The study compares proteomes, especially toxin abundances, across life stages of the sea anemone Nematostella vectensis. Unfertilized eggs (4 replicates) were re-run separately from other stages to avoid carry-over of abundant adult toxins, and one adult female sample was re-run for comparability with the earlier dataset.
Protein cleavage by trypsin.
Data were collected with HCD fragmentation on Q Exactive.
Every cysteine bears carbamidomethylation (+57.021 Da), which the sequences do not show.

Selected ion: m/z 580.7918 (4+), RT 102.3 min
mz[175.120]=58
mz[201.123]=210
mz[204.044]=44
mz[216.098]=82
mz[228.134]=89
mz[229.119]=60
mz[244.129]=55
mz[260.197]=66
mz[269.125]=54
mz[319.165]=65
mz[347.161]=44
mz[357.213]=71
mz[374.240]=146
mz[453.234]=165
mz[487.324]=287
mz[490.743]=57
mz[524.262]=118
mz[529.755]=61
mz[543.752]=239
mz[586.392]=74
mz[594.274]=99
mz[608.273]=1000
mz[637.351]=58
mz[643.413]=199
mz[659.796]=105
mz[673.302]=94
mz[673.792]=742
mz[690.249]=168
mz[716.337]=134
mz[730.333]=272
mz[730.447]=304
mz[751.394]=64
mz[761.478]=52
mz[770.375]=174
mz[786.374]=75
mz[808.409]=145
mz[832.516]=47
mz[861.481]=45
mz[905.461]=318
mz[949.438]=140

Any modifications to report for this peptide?
No, nothing to report.

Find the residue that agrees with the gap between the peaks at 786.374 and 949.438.
The observed gap, 163.064, agrees with the residue mass of tyrosine (Y), 163.063.

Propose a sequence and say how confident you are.
TREGNDLYHEMIMSGVINLK 0.99

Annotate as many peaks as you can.
mz,ion
201.12,int(DL-CO)
228.13,int(IN)
229.12,int(DL)
244.13,int(SGV)
260.20,y2
357.21,y3-NH3
374.24,y3
487.32,y4
543.75,b9^2+
586.39,y5
608.27,b10^2+
643.41,y6
673.79,b11^2+
730.33,b12^2+
730.45,y7
786.37,b7
861.48,y8
949.44,b8

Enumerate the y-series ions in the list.
y2, y3, y4, y5, y6, y7 and y8.

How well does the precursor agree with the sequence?
Since the calculated m/z is 580.7911, the error works out to +1.3 ppm.